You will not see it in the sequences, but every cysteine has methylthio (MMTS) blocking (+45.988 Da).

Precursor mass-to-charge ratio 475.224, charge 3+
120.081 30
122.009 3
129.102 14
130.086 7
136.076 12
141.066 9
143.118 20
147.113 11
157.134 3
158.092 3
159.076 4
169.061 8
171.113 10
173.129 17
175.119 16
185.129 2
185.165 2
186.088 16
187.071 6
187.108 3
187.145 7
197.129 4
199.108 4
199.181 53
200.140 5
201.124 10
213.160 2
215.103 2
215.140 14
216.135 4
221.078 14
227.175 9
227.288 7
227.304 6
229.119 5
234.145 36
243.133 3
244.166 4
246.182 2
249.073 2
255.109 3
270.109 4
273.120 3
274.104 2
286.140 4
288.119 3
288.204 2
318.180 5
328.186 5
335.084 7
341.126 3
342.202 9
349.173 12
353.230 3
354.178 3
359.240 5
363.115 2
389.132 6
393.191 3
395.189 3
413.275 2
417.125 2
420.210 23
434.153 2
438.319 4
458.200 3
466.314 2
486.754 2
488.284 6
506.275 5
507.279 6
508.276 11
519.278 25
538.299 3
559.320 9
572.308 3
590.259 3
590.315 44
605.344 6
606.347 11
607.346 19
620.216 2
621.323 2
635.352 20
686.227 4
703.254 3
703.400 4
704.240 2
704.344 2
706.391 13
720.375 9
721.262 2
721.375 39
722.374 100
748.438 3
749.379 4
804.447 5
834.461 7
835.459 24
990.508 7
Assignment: ANCVGETLAVADSK (confidence 0.99)
PTMs: only the fixed ones
Molecular formula: C57H98N16O22S2
Calculated monoisotopic mass: 1422.6483 Da
Explained intensity: 28%
Residues whose order the peaks leave open: A1-N2, G5-E6
Identified fragments:
147.113 y1
234.145 y2
349.173 y3
420.210 y4
519.278 y5
590.315 y6
703.400 y7
804.447 y8
990.508 y10
186.088 b2
335.084 b3
434.153 b4
620.216 b6
721.262 b7
129.102 y1-H2O
130.086 y1-NH3
216.135 y2-H2O
572.308 y6-H2O
486.754 y10-H2O 2+
169.061 b2-NH3
417.125 b4-NH3
703.254 b7-H2O
704.240 b7-NH3
158.092 a2
270.109 internal-GET-H2O
274.104 internal-ADS
286.140 internal-VGE
288.119 internal-GET
363.115 internal-NCV

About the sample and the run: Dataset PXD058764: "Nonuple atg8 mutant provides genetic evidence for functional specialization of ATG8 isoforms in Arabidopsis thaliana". The sample material stems from Arabidopsis thaliana. The study tests whether the nine ATG8 isoforms of Arabidopsis thaliana have specialised functions, using a nonuple atg8 mutant complemented with single isoforms. Proximity labelling proteomics (TurboID fused to ATG8A or ATG8H, with TurboID alone as control) in seedlings under nitrogen starvation or control medium identifies isoform-specific interactors. Experimental condition: strain: Col-0; material: seedlings, 7-day-old; extract: streptavidin pull-down of biotinylated proteins, on-bead trypsin digest. Proteolysis: trypsin. These are HCD spectra acquired on Orbitrap Exploris 480.